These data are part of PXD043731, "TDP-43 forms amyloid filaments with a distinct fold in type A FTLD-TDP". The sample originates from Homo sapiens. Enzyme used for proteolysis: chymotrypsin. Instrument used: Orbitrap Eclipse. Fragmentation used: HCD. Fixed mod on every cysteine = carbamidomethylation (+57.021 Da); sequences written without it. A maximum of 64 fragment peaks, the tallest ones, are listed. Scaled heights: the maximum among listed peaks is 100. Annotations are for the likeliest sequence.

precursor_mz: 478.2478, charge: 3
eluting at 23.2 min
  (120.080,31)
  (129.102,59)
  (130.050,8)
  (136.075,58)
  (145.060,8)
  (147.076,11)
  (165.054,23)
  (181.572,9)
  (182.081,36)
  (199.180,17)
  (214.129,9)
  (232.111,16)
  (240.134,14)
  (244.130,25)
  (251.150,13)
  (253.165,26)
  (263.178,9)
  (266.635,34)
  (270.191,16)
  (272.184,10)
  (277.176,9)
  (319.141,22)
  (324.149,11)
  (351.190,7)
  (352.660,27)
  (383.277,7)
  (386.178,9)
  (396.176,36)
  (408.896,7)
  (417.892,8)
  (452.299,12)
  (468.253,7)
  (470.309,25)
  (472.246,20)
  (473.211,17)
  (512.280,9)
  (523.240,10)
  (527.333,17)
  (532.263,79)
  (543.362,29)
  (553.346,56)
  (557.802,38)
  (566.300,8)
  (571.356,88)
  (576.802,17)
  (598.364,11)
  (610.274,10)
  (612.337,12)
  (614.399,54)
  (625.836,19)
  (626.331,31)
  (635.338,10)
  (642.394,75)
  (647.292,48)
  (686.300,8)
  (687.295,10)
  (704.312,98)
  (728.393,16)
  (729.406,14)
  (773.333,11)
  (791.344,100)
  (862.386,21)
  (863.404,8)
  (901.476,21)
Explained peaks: 136.075 -> immonium Y, 145.060 -> internal SG, 182.081 -> y1, 214.129 -> internal GR, 253.165 -> b2-NH3, 266.635 -> y4²⁺, 270.191 -> b2, 277.176 -> b5-H2O²⁺, 319.141 -> y2, 324.149 -> y5²⁺, 351.190 -> internal GRH, 352.660 -> y6²⁺, 383.277 -> b3, 386.178 -> internal GDGR, 396.176 -> y7²⁺, 452.299 -> b4-H2O, 470.309 -> b4, 472.246 -> prec-H2O³⁺, 473.211 -> y9-H2O²⁺, 532.263 -> y4, 543.362 -> a5, 553.346 -> b5-H2O, 557.802 -> b11²⁺, 571.356 -> b5, 614.399 -> a6, 626.331 -> b12²⁺, 642.394 -> b6, 647.292 -> y5, 686.300 -> y6-H2O, 704.312 -> y6, 773.333 -> y7-H2O, 791.344 -> y7, 862.386 -> y8, 901.476 -> b9
Putative peptide: LRISTASGDGRHY
Reliability: 99%
Molecular formula: C60H97N21O20 | Calculated mass: 1431.7219 Da | Mass error: -0.2 ppm | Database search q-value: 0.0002 | Protein: Guanine nucleotide-binding protein G(s) subunit alpha isoforms short (GNAS, P63092) | Position in protein: 346-358 | Residues the ladder does not order: L1-R2, G10-R11